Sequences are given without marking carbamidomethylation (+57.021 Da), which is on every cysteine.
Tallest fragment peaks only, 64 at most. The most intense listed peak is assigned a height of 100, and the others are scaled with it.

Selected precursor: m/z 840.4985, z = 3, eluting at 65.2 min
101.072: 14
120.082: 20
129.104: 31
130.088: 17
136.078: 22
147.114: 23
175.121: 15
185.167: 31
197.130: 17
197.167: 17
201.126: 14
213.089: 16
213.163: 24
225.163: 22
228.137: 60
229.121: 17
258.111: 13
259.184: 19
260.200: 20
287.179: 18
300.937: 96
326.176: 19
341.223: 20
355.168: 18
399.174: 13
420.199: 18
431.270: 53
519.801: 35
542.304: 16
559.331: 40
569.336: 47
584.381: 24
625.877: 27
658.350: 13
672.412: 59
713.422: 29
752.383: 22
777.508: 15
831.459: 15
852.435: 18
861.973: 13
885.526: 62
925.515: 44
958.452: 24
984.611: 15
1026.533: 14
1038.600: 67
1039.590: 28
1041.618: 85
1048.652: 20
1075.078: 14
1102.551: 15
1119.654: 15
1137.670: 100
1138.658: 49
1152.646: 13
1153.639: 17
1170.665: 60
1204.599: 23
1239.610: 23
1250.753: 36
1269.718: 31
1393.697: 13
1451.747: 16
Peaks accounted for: 147.11 y1, 260.20 y2, 431.27 y4, 559.33 y5, 672.41 y6, 885.53 y8, 984.61 y9, 1041.62 y10, 1170.67 y11, 1269.72 y12, 584.38 b5, 713.42 b6, 925.52 b8, 1038.60 b9, 519.80 b9++, 1137.67 b10, 569.34 b10++, 1250.75 b11, 625.88 b11++, 129.10 y1-H2O, 130.09 y1-NH3, 542.30 y5-NH3, 1152.65 y11-H2O, 1153.64 y11-NH3, 120.08 b2-H2O++, 1119.65 b10-H2O, 185.17 int IV-CO, 201.13 int DI-CO, 213.09 int PD, 213.16 int IV, 228.14 int NL, 229.12 int DI, 326.18 int PDI, 341.22 int VLQ, 101.07 imm. Q
ID: KQTLIEPDIVIVEGVNVLQGNLK
ID confidence: almost certain
Alternatives: nothing close
Formula: C113H195N29O35 | Calculated monoisotopic mass: 2518.4370 Da | Matched intensity: 66% | Cleavages seen: 15 of 22 | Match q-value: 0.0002 | Source protein: Pantothenate kinase (coaA, A0A1D2KVT5) | Position in protein: 181-203 | Organism: Brochothrix thermosphacta | Precursor neutral mass: 2518.474 Da

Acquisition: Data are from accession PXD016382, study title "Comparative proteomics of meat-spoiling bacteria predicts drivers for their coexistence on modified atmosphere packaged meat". Sample conditions: material: bacterial cells; medium: meat simulation medium; time: exponential growth phase. Digested with trypsin. The mass spectrometer used was Q Exactive HF-X, with HCD as the fragmentation method.